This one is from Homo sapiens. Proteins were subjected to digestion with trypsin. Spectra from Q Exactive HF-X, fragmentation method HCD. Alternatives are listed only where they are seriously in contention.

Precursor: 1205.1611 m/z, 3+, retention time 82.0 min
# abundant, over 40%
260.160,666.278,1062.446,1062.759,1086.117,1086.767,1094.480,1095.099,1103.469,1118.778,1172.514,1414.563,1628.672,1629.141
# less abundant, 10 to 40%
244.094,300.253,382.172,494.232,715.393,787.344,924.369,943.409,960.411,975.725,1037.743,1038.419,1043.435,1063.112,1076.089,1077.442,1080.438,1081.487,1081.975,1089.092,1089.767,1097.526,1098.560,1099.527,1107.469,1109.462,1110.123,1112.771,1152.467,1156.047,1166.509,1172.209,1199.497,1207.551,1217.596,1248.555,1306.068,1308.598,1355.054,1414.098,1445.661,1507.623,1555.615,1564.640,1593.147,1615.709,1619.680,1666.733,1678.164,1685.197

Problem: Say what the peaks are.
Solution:
244.094,int(DGA)
260.160,y2
494.232,b4
666.278,b6
924.369,b8
960.411,b17^2
1077.442,b10-NH3
1081.487,b19^2
1094.480,b10
1172.514,parent-H3PO4^3
1199.497,parent-NH3^3
1207.551,b11
1248.555,b22-H3PO4^2
1306.068,b23-H3PO4^2
1308.598,b12
1355.054,b23^2
1414.098,b25-H3PO4^2
1445.661,b13
1564.640,b28-H3PO4^2
1593.147,b29-H3PO4^2
1628.672,b30-H3PO4^2
1685.197,b31-H3PO4^2

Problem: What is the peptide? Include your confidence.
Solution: TR[Label:13C(6)]DDGDEEGLLTHSEEELEHS[Phospho]QDTDADDGALQ
Match probability: 0.95

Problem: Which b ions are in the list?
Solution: b4, b6, b8, b10, b11, b12, b13, b17, b19 and b23.

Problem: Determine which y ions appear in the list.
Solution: y2.